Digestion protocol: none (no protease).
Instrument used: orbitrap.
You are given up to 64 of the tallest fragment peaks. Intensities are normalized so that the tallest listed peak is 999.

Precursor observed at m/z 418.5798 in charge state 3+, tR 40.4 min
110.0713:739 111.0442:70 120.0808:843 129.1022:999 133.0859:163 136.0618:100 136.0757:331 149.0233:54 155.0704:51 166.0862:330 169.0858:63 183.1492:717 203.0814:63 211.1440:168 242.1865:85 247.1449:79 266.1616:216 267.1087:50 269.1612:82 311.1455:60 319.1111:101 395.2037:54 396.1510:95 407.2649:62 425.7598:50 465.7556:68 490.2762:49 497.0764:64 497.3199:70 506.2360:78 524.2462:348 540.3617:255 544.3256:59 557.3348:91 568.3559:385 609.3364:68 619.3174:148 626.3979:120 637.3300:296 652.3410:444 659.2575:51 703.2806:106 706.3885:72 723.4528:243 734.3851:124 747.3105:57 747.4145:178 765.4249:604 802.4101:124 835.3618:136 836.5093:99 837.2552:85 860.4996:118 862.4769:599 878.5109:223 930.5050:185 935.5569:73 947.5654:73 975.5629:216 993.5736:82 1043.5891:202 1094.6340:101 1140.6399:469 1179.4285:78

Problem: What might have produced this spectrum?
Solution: LPLKEEHKIF [very high]

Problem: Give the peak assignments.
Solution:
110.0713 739 imm H
111.0442 70 unknown
120.0808 843 imm F
129.1022 999 unknown
133.0859 163 unknown
136.0618 100 unknown
136.0757 331 unknown
149.0233 54 unknown
155.0704 51 unknown
166.0862 330 y1
169.0858 63 unknown
183.1492 717 a2
203.0814 63 unknown
211.1440 168 b2
242.1865 85 unknown
247.1449 79 unknown
266.1616 216 unknown
267.1087 50 unknown
269.1612 82 unknown
311.1455 60 unknown
319.1111 101 unknown
395.2037 54 EHK internal
396.1510 95 EEH internal
407.2649 62 y3
425.7598 50 unknown
465.7556 68 y7++
490.2762 49 unknown
497.0764 64 unknown
497.3199 70 unknown
506.2360 78 unknown
524.2462 348 KEEH internal
540.3617 255 unknown
544.3256 59 y4
557.3348 91 unknown
568.3559 385 unknown
609.3364 68 unknown
619.3174 148 unknown
626.3979 120 unknown
637.3300 296 unknown
652.3410 444 unknown
659.2575 51 unknown
703.2806 106 unknown
706.3885 72 unknown
723.4528 243 unknown
734.3851 124 PLKEEH internal
747.3105 57 unknown
747.4145 178 unknown
765.4249 604 unknown
802.4101 124 y6
835.3618 136 unknown
836.5093 99 unknown
837.2552 85 unknown
860.4996 118 unknown
862.4769 599 unknown
878.5109 223 unknown
930.5050 185 y7
935.5569 73 unknown
947.5654 73 a8
975.5629 216 b8
993.5736 82 unknown
1043.5891 202 y8
1094.6340 101 unknown
1140.6399 469 y9
1179.4285 78 unknown

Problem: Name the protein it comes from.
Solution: Serine/threonine-protein phosphatase 2A 56 kDa regulatory subunit gamma isoform (PPP2R5C, Q13362), residues 237 to 246.

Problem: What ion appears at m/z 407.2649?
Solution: The signal at m/z 407.2649 is annotated y3: the last 3 residues (KIF), charge 1+.

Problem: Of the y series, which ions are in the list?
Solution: y1, y3, y4, y6, y7, y8 and y9.

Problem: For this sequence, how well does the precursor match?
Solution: The expected m/z is 418.5799, making the error -0.3 ppm.